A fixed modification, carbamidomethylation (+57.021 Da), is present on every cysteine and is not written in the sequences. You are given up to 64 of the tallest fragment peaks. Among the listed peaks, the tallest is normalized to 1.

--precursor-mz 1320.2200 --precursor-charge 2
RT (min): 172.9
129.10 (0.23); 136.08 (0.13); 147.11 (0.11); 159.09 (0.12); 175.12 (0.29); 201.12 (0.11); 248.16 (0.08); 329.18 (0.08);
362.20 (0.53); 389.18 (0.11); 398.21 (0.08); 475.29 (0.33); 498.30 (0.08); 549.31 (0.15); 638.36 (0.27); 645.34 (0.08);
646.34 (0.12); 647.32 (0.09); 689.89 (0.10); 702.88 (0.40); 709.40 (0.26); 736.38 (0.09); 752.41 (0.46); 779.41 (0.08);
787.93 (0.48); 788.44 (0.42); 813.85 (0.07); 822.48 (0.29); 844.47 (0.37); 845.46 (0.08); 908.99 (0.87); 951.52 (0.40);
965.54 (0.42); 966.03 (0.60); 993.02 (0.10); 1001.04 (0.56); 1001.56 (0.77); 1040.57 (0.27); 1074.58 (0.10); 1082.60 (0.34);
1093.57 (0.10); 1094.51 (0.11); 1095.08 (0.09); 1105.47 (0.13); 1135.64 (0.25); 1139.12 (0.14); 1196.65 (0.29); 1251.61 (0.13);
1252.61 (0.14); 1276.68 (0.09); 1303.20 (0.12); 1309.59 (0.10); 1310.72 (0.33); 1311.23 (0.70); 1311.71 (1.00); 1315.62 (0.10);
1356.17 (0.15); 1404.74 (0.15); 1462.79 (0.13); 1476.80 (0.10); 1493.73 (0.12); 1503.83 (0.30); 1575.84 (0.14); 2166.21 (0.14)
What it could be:
#1 RLPVTNEMVHNLVAIELAYINTK at M+1, very likely
PTMs: none
Calculated mass: 2637.4312 Da
Share of listed intensity explained: 62%
Cleavages seen: 13 of 22
From protein: Dynamin-1-like protein (DNM1L, O00429)
Position in protein: 475-497
Measured neutral mass: 2638.425 Da (M+1 peak)
Order not shown by the fragments: R1-V9, H10-N11
Labelled peaks:
y1-H2O	129.10
Imm-Y	136.08
y1	147.11
int VT	201.12
y2	248.16
int INT	329.18
y3	362.20
y4	475.29
y5	638.36
b11++	646.34
b12++	702.88
y6	709.40
b13++	752.41
b14-NH3++	779.41
b14++	787.93
y7	822.48
b15++	844.47
b16++	908.99
y8	951.52
b17++	965.54
b17++ 13C	966.03
b18++	1001.04
b9	1040.57
b19++	1082.60
y10	1135.64
b20++	1139.12
precursor-H2O++	1310.72
precursor-NH3++	1311.23
b12	1404.74
b13	1503.83

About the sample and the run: Sample: Homo sapiens. Conditions of this sample: run type: fraction series; strain: HEK293; material: cells; dose: 250 µg peptide; fraction: 06. Proteins were proteolysed with trypsin. Fragmentation = HCD.